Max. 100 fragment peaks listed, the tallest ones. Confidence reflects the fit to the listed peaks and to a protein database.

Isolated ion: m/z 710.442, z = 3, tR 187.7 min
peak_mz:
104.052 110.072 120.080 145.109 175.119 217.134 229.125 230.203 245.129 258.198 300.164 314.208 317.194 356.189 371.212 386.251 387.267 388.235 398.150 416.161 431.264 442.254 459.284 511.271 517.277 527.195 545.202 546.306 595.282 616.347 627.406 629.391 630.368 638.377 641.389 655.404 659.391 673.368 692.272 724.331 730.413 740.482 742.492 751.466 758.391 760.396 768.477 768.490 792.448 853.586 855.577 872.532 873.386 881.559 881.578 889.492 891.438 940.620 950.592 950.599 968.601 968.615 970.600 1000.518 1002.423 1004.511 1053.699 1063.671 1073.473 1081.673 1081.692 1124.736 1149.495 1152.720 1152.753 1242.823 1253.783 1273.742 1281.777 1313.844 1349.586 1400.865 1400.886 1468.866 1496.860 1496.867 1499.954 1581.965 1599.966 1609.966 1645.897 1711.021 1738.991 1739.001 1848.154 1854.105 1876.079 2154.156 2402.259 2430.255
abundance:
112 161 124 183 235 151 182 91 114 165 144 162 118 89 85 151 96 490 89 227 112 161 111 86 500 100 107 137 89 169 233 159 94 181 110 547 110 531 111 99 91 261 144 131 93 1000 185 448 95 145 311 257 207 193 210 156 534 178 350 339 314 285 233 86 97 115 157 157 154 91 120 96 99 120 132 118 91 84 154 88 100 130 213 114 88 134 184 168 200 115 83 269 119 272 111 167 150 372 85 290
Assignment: (+144.10)-LQPFVSAK(+144.10)DIILEVLR
Confidence: probable, 90%
Alternative assignments: none in contention
Modifications: an iTRAQ 4-plex tag on the N-terminus and an iTRAQ 4-plex tag on K8
Calculated monoisotopic mass: 2128.2863 Da
Explained intensity: 15%
Cleavages seen: 11 of 15
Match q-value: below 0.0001
Precursor neutral mass: 2128.304 Da
Residues whose order the peaks leave open: P3-F4, A7-K8, L12-E13, V14-L15
Marked peaks:
* 175.12 = y(1)
* 387.27 = y(3)
* 629.39 = y(5)
* 742.49 = y(6)
* 855.58 = y(7)
* 970.60 = y(8)
* 1313.84 = y(10)
* 1400.87 = y(11)
* 1499.95 = y(12)
* 872.53 = y(14)++
* 258.20 = b(1)
* 386.25 = b(2)
* 630.37 = b(4)
* 1854.11 = y(15)-H2O
* 230.20 = a(1)
* 120.08 = Imm-F
* 145.11 = tag ion

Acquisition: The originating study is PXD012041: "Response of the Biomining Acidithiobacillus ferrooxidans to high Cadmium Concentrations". Species sampled: Acidithiobacillus ferrooxidans ATCC 53993. The sample: strain: ATCC 53993; material: cells; itraq mix: control (114), adapted to 100 mM CdSO4 (115), 60 min shock in 75 mM CdSO4 (116). The enzyme used for digestion was trypsin. What were the spectra measured on? TripleTOF 5600.